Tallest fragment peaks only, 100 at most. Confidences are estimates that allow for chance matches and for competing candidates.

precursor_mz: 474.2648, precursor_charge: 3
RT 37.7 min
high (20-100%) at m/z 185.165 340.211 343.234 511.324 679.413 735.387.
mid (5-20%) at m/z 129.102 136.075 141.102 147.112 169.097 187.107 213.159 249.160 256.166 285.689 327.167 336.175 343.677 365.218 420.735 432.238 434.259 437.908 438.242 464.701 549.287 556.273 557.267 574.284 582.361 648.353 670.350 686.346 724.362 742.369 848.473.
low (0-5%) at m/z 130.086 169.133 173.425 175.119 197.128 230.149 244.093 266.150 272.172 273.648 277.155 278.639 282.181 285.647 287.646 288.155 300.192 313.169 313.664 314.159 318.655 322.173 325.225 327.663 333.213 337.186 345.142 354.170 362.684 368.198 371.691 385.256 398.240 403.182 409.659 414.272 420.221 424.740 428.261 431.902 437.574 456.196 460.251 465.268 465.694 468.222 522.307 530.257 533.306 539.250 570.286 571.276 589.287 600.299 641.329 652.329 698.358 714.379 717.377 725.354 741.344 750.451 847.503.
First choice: TKNETPAPAPAPVK (99%)
Modifications: none | Calculated mass: 1419.7722 Da | Precursor error: +0.3 ppm | Bond coverage: 9 of 13 | Protein match: OadG family protein (WMQ36_28290, A0ABV1DES6) | Protein positions: 205-218 | Organism: Enterocloster hominis
Interpreted peaks: y1-H2O at 129.102 | y1-NH3 at 130.086 | y1 at 147.112 | b2 at 230.149 | y5++ at 256.166 | internal-PAP at 266.150 | b5-H2O++ at 278.639 | b5++ at 287.646 | y3-H2O at 325.225 | b3-NH3 at 327.167 | b6-NH3++ at 327.663 | b6++ at 336.175 | internal-PAPA at 337.186 | y7++ at 340.211 | y3 at 343.234 | internal-NET at 345.142 | b7-H2O++ at 362.684 | internal-PAPV at 365.218 | b7++ at 371.691 | y4 at 414.272 | b8++ at 420.221 | y5 at 511.324 | internal-PAPAPV at 533.306 | b5-H2O at 556.273 | b5 at 574.284 | y6 at 582.361 | y7 at 679.413 | a7 at 714.379 | b7-H2O at 724.362 | b7-NH3 at 725.354 | b7 at 742.369 | y8 at 750.451 | y9 at 847.503

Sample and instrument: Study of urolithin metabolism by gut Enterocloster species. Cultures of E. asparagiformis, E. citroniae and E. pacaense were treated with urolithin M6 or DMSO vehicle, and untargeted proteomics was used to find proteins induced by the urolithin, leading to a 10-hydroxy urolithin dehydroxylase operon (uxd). Recorded for this sample: material: cell lysate; treatment: vehicle (DMSO); time: 4 h. Digest: trypsin. The mass spectrometer was Orbitrap Fusion.